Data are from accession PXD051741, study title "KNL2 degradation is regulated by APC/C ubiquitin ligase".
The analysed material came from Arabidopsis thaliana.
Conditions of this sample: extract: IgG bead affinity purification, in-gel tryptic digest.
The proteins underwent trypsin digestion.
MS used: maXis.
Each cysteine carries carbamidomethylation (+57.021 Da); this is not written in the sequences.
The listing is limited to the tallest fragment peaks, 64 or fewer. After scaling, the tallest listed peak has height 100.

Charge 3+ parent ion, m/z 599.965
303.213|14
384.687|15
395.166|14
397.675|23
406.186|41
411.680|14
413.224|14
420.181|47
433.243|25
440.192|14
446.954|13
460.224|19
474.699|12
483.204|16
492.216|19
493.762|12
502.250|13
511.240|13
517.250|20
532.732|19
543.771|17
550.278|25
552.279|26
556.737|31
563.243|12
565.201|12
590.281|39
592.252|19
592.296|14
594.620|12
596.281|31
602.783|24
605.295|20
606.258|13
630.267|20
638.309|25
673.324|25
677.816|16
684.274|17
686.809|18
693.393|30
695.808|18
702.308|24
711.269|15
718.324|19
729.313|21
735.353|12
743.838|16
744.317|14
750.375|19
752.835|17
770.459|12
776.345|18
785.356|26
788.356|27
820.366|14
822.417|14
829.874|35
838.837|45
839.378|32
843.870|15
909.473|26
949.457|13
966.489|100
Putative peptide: DLLQHASGVGNSNSDKR 90%
Elemental formula: C72H120N26O28
Theoretical neutral mass: 1796.8765 Da
Residues whose order the peaks leave open: D1-H5, A6-S7, V9-G10, N11-S12, N13-D15, K16-R17
Peak assignments: y2 = 303.213, y7 = 820.366, y10++ = 517.250, y12++ = 596.281, b8 = 822.417, b12++ = 590.281, b13-H2O++ = 638.309